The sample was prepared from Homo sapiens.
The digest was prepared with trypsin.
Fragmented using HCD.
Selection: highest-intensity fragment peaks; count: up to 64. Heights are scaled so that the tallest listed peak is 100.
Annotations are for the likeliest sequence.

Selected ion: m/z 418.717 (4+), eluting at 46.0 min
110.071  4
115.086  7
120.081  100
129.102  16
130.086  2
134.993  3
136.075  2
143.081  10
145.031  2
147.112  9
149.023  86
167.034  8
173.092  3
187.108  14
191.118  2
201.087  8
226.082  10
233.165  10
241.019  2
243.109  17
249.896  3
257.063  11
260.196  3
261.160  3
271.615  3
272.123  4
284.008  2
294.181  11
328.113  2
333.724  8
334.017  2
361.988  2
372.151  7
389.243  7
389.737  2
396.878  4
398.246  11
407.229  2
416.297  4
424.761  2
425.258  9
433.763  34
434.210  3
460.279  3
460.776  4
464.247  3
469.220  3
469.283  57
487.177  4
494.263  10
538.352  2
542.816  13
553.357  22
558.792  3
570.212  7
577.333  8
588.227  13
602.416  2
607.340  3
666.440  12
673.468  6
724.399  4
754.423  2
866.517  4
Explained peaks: 147.112 [y1], 260.196 [y2], 416.297 [y3], 553.357 [y4], 666.440 [y5], 333.724 [y5++], 398.246 [y6++], 866.517 [y7], 433.763 [y7++], 469.283 [y8++], 542.816 [y9++], 243.109 [b2], 372.151 [b3], 487.177 [b4], 588.227 [b5], 129.102 [y1-H2O], 130.086 [y1-NH3], 389.243 [y6-H2O++], 424.761 [y7-H2O++], 460.279 [y8-H2O++], 226.082 [b2-NH3], 570.212 [b5-H2O], 115.086 [int AA-CO], 143.081 [int AA], 173.092 [int AE-CO], 201.087 [int AE], 272.123 [int AAE], 110.071 [imm. H], 120.081 [imm. F], 460.776 [y8-H2O++ isotope]
Assignment: NQEDTFAAELHRLK
Confidence: 99%
Not ruled out: none
Mods: none
Molecular formula: C72H114N22O24
Calculated monoisotopic mass: 1670.8376 Da
Backbone bonds with an ion: 12 of 13
Organism: Homo sapiens